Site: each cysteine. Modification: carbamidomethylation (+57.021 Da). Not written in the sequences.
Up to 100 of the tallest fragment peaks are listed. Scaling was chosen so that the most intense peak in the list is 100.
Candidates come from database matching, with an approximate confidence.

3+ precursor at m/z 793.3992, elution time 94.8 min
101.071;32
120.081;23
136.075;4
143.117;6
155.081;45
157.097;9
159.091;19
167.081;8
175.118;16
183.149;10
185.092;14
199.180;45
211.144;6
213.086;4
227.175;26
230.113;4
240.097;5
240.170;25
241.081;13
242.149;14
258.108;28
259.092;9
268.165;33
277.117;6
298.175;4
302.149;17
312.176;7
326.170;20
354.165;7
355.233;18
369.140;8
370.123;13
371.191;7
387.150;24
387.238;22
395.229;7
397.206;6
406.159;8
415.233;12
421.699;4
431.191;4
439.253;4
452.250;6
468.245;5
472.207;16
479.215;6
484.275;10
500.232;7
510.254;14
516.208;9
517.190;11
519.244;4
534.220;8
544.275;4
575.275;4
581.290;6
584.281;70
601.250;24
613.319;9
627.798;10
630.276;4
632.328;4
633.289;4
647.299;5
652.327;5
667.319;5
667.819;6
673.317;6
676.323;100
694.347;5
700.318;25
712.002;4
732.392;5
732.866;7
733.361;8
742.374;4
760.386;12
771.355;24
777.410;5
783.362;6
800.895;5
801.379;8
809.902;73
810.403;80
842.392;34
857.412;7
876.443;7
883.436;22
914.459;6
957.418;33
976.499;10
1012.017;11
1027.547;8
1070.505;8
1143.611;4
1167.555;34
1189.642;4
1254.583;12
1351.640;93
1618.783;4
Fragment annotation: y1 +R = 175.118, y2 +H = 312.176, y3 +C = 472.207, y4 +E = 601.250, y5 +V = 700.318, y6 +A = 771.355, y7 +A = 842.392, y7²⁺ = 421.699, y8 +D = 957.418, y8²⁺ = 479.215, y9 +L = 1070.505, y10 +P = 1167.555, y10²⁺ = 584.281, y11 +S = 1254.583, y11²⁺ = 627.798, y12 +P = 1351.640, y12²⁺ = 676.323, y13²⁺ +I = 732.866, y15 +PG = 1618.783, y15²⁺ = 809.902, y16²⁺ +F = 883.436, b2 +LL = 227.175, b3 +Q = 355.233, b4 +E = 484.275, b5 +E = 613.319, b6 +F = 760.386, b8 +PG = 914.459, b9 +I = 1027.547, y10-H2O²⁺ = 575.275, y12-H2O²⁺ = 667.319, y15-H2O²⁺ = 800.895, b6-H2O = 742.374, a2 = 199.180, a6 = 732.392, int(PG) = 155.081, int(PS-CO) = 157.097, int(PS-H2O) = 167.081, int(IP-CO) = 183.149, int(PS) = 185.092, int(IP) = 211.144, int(QE-CO) = 230.113, int(QE-H2O) = 240.097, int(EE-H2O) = 241.081, int(LQ) = 242.149, int(QE) = 258.108, int(EE) = 259.092, int(PGI) = 268.165, int(EF) = 277.117, int(IPS) = 298.175, int(FPG) = 302.149, int(PLD) = 326.170, int(QEE-H2O) = 369.140, int(LQE) = 371.191, int(QEE) = 387.150, int(IPSP) = 395.229, int(PLDA) = 397.206, int(EEF) = 406.159, int(FPGI) = 415.233, int(EFPG) = 431.191, int(PGIPS) = 452.250, int(PLDAA) = 468.245, int(LQEE) = 500.232, int(PSPLD) = 510.254, int(QEEF) = 534.220, int(PSPLDA) = 581.290, imm(Q) = 101.071, imm(F) = 120.081, y12-H2O²⁺ isotope = 667.819, y13²⁺ isotope = 733.361, y15²⁺ isotope = 810.403
Peptide candidates:
1. LLQEEFPGIPSPLDAAVECHR (99%)
Elemental formula: C105H164N28O33S
Precursor error: +0.9 ppm
Share of listed intensity explained: 85%
Cleavages seen: 18 of 20
Protein's organism: Equus caballus
Neutral mass: 2377.176 Da

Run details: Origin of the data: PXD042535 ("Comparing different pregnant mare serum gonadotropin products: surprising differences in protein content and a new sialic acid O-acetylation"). The sample material stems from Equus caballus. Protease: trypsin. Acquisition instrument: Q Exactive.